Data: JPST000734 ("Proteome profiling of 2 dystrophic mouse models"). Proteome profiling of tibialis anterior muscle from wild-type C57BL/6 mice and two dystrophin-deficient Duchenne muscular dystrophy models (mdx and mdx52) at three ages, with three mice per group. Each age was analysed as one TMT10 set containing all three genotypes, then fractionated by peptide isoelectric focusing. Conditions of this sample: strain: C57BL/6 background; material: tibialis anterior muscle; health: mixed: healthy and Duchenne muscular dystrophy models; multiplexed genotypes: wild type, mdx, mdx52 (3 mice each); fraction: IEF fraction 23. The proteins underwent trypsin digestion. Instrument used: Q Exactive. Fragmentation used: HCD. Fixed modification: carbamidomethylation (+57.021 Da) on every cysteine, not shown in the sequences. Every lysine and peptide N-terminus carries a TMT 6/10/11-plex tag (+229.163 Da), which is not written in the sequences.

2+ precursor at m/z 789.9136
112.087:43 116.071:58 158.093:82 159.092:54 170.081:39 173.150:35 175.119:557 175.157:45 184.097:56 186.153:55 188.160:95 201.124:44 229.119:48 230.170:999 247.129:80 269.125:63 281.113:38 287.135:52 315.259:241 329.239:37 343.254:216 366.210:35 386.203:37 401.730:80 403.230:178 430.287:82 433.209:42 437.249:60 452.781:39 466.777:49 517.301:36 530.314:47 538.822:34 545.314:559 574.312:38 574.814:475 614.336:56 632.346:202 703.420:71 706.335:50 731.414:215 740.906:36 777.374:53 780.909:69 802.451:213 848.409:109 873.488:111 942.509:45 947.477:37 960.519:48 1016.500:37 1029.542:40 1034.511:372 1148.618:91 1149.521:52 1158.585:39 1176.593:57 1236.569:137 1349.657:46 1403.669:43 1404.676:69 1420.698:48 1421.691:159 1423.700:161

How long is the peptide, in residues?
Residue count: 13.

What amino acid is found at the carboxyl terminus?
R, that is, arginine.

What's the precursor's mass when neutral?
1577.813 Da; that is (m/z − 1.00728) times 2.

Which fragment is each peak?
175.119 y1
403.230 y3
706.335 y6
777.374 y7
848.409 y8
947.477 y9
1034.511 y10
1236.569 y12
343.254 b1
430.287 b2
545.314 b3
632.346 b4
731.414 b5
802.451 b6
873.488 b7
960.519 b8
1176.593 b10
158.093 y1-NH3
287.135 y2-NH3
386.203 y3-NH3
1016.500 y10-H2O
614.336 b4-H2O
942.509 b8-H2O
1029.542 b9-H2O
1158.585 b10-H2O
315.259 a1
703.420 a5
780.909 parent-H2O++
201.124 internal EV-CO
229.119 internal EV
112.087 immonium R-NH3
230.170 whole tag

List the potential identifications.
LSDSVAASSEVER (prob. 0.99)

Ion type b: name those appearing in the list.
b1, b2, b3, b4, b5, b6, b7, b8 and b10.

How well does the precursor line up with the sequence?
Error +1.7 ppm vs. calculated m/z 789.9123.

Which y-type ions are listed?
y1, y3, y6, y7, y8, y9, y10 and y12.

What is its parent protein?
Thyroid hormone receptor interactor 11 (Trip11, B2RY51), residues 1370 to 1382.